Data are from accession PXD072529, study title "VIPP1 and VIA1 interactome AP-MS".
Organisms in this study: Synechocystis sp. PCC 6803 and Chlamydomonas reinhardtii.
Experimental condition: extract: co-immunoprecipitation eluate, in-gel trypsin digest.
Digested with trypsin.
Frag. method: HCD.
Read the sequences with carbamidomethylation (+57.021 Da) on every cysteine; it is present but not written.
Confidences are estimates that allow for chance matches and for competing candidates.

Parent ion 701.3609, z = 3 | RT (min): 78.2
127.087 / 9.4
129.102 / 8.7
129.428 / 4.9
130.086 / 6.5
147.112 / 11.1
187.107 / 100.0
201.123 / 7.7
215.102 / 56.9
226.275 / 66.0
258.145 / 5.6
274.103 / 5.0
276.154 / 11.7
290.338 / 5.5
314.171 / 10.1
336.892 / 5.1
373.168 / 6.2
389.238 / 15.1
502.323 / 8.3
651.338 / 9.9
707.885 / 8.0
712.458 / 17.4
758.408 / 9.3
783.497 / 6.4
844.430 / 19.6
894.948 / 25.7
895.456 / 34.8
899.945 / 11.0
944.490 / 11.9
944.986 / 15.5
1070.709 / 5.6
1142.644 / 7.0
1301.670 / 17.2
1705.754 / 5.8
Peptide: DVVTGDTLCDDKAPIILEK
Probability correct: 0.99
Chemical formula: C90H152N22O33S | Bonds covered: 12 of 18 | Source protein: Elongation factor G, chloroplastic (CHLRE_02g076250v5, A0A2K3E076) | Position in protein: 461-479 | Protein's organism: Chlamydomonas reinhardtii
Identified fragments:
129.102,y1-H2O
130.086,y1-NH3
147.112,y1
187.107,a2
201.123,internal VT
215.102,b2
258.145,y2-H2O
274.103,internal TGD
276.154,y2
314.171,b3
373.168,internal VTGD
389.238,y3
502.323,y4
651.338,y11²⁺
707.885,y12²⁺
712.458,y6
758.408,y13²⁺
783.497,y7
844.430,y15²⁺
894.948,y16²⁺
895.456,y16²⁺ iso1
944.490,y17²⁺
944.986,y17²⁺ iso1
1301.670,y11